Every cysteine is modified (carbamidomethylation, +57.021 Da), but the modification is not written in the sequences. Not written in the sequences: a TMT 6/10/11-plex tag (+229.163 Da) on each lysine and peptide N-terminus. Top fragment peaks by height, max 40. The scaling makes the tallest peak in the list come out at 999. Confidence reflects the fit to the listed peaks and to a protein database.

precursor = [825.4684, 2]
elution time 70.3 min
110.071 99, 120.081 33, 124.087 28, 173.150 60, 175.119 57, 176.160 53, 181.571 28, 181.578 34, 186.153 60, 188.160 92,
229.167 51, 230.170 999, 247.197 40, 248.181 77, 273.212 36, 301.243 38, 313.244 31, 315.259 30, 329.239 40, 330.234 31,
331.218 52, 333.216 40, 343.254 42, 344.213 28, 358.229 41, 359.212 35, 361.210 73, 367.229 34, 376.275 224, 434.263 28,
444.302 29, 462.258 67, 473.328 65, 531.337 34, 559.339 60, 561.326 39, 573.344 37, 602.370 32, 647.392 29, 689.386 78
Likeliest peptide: MTVQLETQNK (0.99)
Mods: only the fixed ones | Elemental formula: C65[13C]8H126N16[15N]2O22S | Monoisotopic mass: 1648.9224 Da | Precursor mass error: -0.1 ppm | Share of listed intensity explained: 52% | Backbone bonds with an ion: 5 of 9 | From protein: Biliverdin reductase A (Blvra, Q9CY64) | Organism: Mus musculus | Measured neutral mass: 1648.922 Da | Order not fixed by the main ion series: L5-N9
Identified fragments: 230.170 = intact tag, 333.216 = a_1, 361.210 = b_1, 376.275 = y_1, 434.263 = a_2, 462.258 = b_2, 561.326 = b_3, 689.386 = b_4

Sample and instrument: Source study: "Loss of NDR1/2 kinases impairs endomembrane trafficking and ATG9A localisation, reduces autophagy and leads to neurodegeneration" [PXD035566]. Origin (species): Mus musculus. The sample: strain: C57BL/6J background; material: hippocampus; time: postnatal day 20; extract: total proteome (phospho-enrichment flow-through), high-pH reversed-phase fraction; tmt mix: 5 control and 5 Ndr1/2 double knockout hippocampi; fraction: high-pH fraction 4. enzyme=trypsin. The fragmentation method was HCD, and the measurements were made on Orbitrap Eclipse.